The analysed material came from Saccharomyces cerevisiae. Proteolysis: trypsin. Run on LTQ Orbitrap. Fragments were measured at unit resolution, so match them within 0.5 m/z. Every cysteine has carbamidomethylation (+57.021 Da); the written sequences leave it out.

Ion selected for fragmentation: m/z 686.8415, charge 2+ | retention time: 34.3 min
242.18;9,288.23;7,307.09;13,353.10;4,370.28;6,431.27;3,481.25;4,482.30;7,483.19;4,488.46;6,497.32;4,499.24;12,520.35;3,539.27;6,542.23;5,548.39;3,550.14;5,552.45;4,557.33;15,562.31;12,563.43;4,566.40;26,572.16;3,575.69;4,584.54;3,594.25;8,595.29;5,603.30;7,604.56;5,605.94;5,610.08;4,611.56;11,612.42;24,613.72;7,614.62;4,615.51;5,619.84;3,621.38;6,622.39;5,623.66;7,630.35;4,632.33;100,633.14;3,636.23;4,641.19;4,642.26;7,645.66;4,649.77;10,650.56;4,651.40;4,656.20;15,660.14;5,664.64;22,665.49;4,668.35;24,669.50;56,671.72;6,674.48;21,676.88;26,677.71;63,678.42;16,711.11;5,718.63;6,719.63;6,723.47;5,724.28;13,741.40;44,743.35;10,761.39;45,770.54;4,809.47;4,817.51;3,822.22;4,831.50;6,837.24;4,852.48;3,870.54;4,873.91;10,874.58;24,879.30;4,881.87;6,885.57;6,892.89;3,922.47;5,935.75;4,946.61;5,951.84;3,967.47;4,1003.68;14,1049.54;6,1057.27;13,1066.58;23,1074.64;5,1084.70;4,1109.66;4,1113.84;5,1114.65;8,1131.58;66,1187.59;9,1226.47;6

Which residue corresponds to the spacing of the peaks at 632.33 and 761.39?
The match is glutamate (E): gap 129.06, residue mass 129.04.

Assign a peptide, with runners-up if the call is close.
LQQELEPEVCK
Certainty: near certain, 99%
Could also be: n/a

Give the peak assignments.
242.18 is b2; 307.09 is y2; 370.28 is b3; 481.25 is b4-H2O; 482.30 is b4-NH3; 499.24 is b4; 557.33 is y9-H2O 2+; 566.40 is y9 2+; 612.42 is b5; 632.33 is y5; 633.14 is y5 M+1; 677.71 is prec-H2O 2+; 723.47 is b6-H2O; 741.40 is b6; 743.35 is y6-H2O; 761.39 is y6; 874.58 is y7; 967.47 is b8; 1003.68 is y8; 1049.54 is b9-NH3; 1066.58 is b9; 1131.58 is y9

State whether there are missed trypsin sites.
No missed cleavages.

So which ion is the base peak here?
What appears at m/z 632.33 is y5, namely the last 5 residues (PEVCK), charge 1+.

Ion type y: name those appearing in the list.
y2, y5, y6, y7, y8 and y9.